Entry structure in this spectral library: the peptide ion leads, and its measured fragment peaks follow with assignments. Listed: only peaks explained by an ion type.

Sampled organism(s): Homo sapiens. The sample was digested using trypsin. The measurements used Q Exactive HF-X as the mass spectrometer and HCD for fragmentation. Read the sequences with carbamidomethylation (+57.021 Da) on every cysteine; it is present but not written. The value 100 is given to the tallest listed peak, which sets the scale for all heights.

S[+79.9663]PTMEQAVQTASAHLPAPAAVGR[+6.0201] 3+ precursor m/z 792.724
223.156 (2)[int(HL-CO)]  238.160 (2)[y2]  251.151 (3)[int(HL)]
265.059 (6)[b2]  268.130 (8)[b3-H3PO4]  348.097 (6)[b3-H2O]
366.107 (4)[b3]  399.170 (3)[b4-H3PO4]  479.136 (2)[b4-H2O]
497.799 (2)[y10²⁺]  528.211 (5)[b5-H3PO4]  576.358 (7)[y6]
647.395 (2)[y7]  656.272 (2)[b6-H3PO4]  662.879 (2)[y14²⁺]
711.328 (20)[b14-H3PO4²⁺]  717.895 (2)[y15-H2O²⁺]  718.396 (3)[y15-NH3²⁺]
726.906 (4)[y15²⁺]  744.447 (100)[y8]  760.063 (21)[parent-H3PO4³⁺]
767.870 (10)[b15-H3PO4²⁺]  776.439 (6)[y16²⁺]  811.958 (8)[y17²⁺]
826.379 (3)[b8-H3PO4]  857.532 (16)[y9]  867.476 (5)[y18-NH3²⁺]
875.989 (7)[y18²⁺]  931.502 (3)[y19-H2O²⁺]  940.509 (10)[y19²⁺]
954.444 (2)[b9-H3PO4]  994.591 (10)[y10]  1006.032 (8)[y20²⁺]
1065.630 (4)[y11]  1126.522 (2)[b11-H3PO4]  1152.661 (6)[y12]
1223.701 (3)[y13]  1284.593 (8)[b13-H3PO4]  1324.745 (5)[y14]
1452.811 (3)[y15]
Estimated confidence: high